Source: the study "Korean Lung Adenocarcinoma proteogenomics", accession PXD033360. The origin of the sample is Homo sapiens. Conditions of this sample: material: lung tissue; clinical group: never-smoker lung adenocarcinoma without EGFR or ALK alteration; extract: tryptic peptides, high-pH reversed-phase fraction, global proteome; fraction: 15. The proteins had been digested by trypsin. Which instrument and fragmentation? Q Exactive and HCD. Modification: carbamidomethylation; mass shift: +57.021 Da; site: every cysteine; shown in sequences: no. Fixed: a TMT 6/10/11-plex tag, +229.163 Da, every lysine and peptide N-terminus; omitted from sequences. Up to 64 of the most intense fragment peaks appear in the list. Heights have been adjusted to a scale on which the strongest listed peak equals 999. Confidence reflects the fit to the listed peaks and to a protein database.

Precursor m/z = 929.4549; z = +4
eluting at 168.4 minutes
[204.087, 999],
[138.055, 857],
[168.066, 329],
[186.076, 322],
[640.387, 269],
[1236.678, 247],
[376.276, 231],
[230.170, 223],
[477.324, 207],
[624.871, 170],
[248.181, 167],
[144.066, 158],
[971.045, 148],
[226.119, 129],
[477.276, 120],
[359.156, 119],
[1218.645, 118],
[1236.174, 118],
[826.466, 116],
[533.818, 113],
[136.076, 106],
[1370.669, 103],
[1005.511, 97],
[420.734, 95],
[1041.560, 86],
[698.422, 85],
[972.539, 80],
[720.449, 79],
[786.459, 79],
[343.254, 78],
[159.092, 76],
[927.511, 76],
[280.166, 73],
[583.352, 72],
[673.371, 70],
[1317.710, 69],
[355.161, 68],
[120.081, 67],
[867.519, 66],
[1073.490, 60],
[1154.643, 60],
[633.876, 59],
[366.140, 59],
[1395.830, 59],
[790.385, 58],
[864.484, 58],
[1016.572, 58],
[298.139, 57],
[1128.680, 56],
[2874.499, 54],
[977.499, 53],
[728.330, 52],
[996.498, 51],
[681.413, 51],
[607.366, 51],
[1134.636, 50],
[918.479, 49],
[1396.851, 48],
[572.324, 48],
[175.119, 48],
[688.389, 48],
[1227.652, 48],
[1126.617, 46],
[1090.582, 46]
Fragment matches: y1 376.28; y2 477.32; y3 640.39; y4 826.47; y5 927.51; y6 1041.56; y7 1154.64; b1 343.25; b3 572.32; b4 673.37; y8-NH3 1236.68; HexNAc fragment oxonium 138.06; HexNAc fragment oxonium 144.07; HexNAc-2H2O oxonium 168.07; HexNAc-H2O oxonium 186.08; HexNAc oxonium 204.09; HexHexNAc oxonium 366.14; Y0++ 1134.64; Y1++ 1236.17; Imm-Y 136.08; Imm-W 159.09; intact tag 230.17
Candidate sequences:
1. LNDTTLQVLNTWYTK with an N-glycan of about 1445 Da, composition not settled, taking the precursor as the M+2 isotope peak - 0.90
Precursor neutral mass: 3713.790 Da